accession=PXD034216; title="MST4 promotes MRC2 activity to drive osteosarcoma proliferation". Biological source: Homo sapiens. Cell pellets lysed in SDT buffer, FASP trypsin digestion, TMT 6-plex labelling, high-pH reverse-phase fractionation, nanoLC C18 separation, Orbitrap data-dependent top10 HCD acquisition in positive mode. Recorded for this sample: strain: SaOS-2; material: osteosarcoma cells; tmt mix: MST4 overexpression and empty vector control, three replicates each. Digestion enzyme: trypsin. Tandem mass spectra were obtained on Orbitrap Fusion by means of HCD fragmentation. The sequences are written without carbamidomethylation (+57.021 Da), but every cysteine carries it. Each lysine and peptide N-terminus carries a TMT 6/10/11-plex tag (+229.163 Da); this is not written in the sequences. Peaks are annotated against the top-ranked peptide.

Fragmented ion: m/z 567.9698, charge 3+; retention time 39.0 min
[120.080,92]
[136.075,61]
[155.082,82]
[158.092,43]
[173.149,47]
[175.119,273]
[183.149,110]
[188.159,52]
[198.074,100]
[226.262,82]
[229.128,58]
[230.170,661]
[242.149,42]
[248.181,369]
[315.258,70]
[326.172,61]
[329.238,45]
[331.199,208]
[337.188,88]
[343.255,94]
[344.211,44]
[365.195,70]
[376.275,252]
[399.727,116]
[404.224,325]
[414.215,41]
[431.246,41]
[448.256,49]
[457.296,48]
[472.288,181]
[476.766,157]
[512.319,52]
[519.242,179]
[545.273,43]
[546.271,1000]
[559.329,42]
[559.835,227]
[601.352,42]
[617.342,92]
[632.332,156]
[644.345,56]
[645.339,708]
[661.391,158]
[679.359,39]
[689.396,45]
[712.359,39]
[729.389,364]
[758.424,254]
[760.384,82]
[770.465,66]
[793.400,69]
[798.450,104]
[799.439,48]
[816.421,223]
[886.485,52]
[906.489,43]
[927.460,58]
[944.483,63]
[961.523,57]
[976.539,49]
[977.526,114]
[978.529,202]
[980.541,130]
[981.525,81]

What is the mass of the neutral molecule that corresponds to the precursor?
1700.888 Da [(m/z − 1.00728) × 3].

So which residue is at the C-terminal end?
R, arginine.

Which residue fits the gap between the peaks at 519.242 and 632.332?
The peaks are 113.090 apart, matching leucine or isoleucine (L/I) with residue mass 113.084.

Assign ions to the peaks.
y1-NH3 (158.092) | y1 (175.119) | y2-NH3 (229.128) | cleaved tag (230.170) | internal-LQ (242.149) | internal-PLD (326.172) | b1 (344.211) | y7 2+ (365.195) | y4 (404.224) | b2-NH3 (414.215) | b2 (431.246) | y5 (519.242) | b3 (546.271) | a4 (617.342) | y6 (632.332) | b4 (645.339) | y7-NH3 (712.359) | y7 (729.389) | b5 (758.424) | y8 (816.421) | b6 (886.485) | y9-NH3 (927.460) | y9 (944.483)

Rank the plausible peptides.
1) NSDVLQSPLDSAAR: 0.99

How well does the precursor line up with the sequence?
Since the calculated m/z is 567.9705, the error works out to -1.2 ppm.

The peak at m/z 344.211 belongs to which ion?
The annotation at m/z 344.211 is b1, which stands for the first residue (N), charge 1+.

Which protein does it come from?
Procollagen galactosyltransferase 1 (COLGALT1, Q8NBJ5), residues 606 to 619.

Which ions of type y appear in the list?
y1, y4, y5, y6, y7, y8 and y9.